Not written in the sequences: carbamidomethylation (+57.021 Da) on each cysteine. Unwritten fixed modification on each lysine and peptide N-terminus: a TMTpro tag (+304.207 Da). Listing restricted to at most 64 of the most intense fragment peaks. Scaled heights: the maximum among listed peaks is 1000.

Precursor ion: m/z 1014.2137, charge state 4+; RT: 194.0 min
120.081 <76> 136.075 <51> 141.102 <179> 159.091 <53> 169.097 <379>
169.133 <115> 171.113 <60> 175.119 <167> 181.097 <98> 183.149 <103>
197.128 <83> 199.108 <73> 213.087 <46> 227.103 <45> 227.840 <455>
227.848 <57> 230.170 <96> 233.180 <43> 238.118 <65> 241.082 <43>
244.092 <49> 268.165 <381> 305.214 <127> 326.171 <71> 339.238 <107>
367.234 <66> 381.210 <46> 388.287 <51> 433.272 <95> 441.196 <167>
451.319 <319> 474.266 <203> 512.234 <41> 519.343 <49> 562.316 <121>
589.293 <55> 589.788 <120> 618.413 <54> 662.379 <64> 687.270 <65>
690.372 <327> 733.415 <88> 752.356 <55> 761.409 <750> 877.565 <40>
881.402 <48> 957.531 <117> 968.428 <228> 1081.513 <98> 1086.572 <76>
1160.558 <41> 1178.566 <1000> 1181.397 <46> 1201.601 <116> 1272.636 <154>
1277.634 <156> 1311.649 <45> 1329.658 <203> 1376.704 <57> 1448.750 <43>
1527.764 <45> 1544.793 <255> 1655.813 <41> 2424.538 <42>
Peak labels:
* 136.075 = imm Y
* 141.102 = AP-CO internal
* 169.097 = AP internal
* 169.133 = PV-CO internal
* 171.113 = AV internal
* 175.119 = y1
* 181.097 = PT-H2O internal
* 197.128 = PV internal
* 199.108 = PT internal
* 244.092 = NE internal
* 268.165 = APV internal
* 305.214 = intact tag
* 326.171 = PVE internal
* 367.234 = VPAV internal
* 433.272 = b1
* 441.196 = PVED internal
* 474.266 = y4
* 512.234 = PVEDA internal
* 562.316 = b2
* 589.293 = y5
* 589.788 = y10²⁺
* 662.379 = a3
* 690.372 = b3
* 733.415 = a4
* 752.356 = y6
* 761.409 = b4
* 881.402 = y7
* 957.531 = b6
* 968.428 = y8
* 1081.513 = y9
* 1086.572 = b7
* 1160.558 = y10-H2O
* 1178.566 = y10
* 1201.601 = b8
* 1272.636 = b9
* 1277.634 = y11
* 1311.649 = b10-H2O
* 1329.658 = b10
* 1376.704 = y12
* 1527.764 = b12
* 1544.793 = y14
* 1655.813 = b14
Possible identities:
1. QEQAPVEDAGPTGANEDDS(ph)DVPAVVPLSEYDAVER (confidence 85%)
2. QEQAPVEDAGPT(ph)GANEDDSDVPAVVPLSEYDAVER (confidence 15%)
The site of the modification is ambiguous.
Modified residues: phosphorylation on S19
Chemical formula: C162[13C]7H263N42[15N]2O69P
Theoretical neutral mass: 4052.8337 Da
Error: -2.0 ppm
Matched intensity: 77%
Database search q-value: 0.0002
Source protein: A-kinase anchor protein 12 (AKAP12, Q02952)
Position in protein: 823-857
Organism: Homo sapiens
Precursor neutral mass: 4052.826 Da

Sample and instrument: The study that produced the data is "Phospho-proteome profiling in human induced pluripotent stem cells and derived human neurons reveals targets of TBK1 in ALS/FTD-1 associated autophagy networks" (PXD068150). The material is from Homo sapiens. Sample conditions: method: TMTpro 18-plex, Orbitrap HCD MS2. Digested with trypsin. The experiment used HCD for fragmentation.